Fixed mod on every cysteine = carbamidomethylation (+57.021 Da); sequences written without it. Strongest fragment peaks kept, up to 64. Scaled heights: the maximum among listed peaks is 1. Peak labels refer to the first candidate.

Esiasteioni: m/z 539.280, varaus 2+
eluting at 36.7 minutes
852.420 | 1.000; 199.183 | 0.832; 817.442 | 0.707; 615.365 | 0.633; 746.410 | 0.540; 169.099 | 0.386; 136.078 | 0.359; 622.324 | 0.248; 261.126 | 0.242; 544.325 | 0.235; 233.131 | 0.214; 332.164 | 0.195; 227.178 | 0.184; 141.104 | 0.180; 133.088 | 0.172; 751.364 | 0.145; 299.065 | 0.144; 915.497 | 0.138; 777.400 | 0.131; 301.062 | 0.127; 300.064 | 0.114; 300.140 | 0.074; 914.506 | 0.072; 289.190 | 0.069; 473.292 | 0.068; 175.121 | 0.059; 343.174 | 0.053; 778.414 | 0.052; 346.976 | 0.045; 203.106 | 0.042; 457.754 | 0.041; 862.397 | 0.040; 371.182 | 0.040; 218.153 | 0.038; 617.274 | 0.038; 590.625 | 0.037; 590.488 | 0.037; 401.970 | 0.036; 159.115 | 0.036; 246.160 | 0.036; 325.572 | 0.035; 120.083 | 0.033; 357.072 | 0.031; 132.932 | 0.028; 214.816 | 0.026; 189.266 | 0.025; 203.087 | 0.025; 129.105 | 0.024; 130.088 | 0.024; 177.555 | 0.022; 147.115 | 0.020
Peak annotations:
| m/z | ion |
|---|---|
| 175.121 | y1 |
| 246.160 | y2 |
| 473.292 | y4 |
| 544.325 | y5 |
| 615.365 | y6 |
| 746.410 | y7 |
| 817.442 | y8 |
| 914.506 | y9 |
| 457.754 | y9++ |
| 261.126 | b2 |
| 332.164 | b3 |
| 343.174 | y3-NH3 |
| 233.131 | a2 |
| 141.104 | int(PA-CO) |
| 169.099 | int(PA) |
| 203.087 | int(AM) |
| 300.140 | int(PAM) |
| 371.182 | int(PAMA) |
| 136.078 | immonium Y |
ID: YPAMAAINAR
P(correct): 0.90
Modifications: none; Chemical formula: C47H76N14O13S; Calculated mass: 1076.5437 Da; Backbone bonds with an ion: 8 of 9; Precursor neutral mass: 1076.545 Da; Residues the ladder does not order: I7-N8

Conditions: Origin (species): Homo sapiens. Fragmentation type: HCD.